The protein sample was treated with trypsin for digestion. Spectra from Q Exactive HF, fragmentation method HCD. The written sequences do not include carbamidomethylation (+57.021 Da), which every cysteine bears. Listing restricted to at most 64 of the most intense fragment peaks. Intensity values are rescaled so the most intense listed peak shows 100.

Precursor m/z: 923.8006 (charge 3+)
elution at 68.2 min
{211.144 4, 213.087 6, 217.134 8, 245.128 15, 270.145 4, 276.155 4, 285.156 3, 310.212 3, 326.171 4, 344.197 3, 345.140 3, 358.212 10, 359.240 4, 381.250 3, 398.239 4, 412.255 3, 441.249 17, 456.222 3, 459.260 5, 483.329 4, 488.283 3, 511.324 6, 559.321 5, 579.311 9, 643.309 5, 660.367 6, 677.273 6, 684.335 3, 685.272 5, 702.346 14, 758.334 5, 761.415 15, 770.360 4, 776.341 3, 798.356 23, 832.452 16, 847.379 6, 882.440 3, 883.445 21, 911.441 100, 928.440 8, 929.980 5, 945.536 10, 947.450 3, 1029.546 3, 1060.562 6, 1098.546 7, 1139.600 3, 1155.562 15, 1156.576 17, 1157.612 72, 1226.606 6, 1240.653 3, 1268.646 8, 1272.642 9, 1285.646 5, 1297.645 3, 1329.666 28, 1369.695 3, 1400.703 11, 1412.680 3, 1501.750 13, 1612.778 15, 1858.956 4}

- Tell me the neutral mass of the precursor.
  2768.380 Da, found by subtracting 1.00728 from the m/z and multiplying the difference by 3.

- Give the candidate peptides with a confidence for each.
  [-17.0265]-QRGECALIPFLTAGDPDLATTAEALR (confidence 99%)

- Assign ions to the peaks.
  211.144 IP internal
213.087 DP internal
217.134 PF-CO internal
245.128 PF internal
326.171 PDL internal
345.140 TAGD internal
358.212 IPF internal
359.240 y_3+
456.222 b_8++
459.260 PFLT internal
488.283 y_4+
559.321 y_5+
579.311 y_11++
660.367 y_6+
685.272 b_6+
761.415 y_7+
770.360 a_7+
798.356 b_7+
832.452 y_8+
883.445 a_8+
911.441 b_8+
929.980 y_18++
945.536 y_9+
1060.562 y_10+
1139.600 y_11-H2O+
1155.562 b_10+
1157.612 y_11+
1240.653 a_11+
1268.646 b_11+
1272.642 y_12+
1329.666 y_13+
1369.695 b_12+
1400.703 y_14+
1501.750 y_15+
1612.778 b_15+
1858.956 y_18+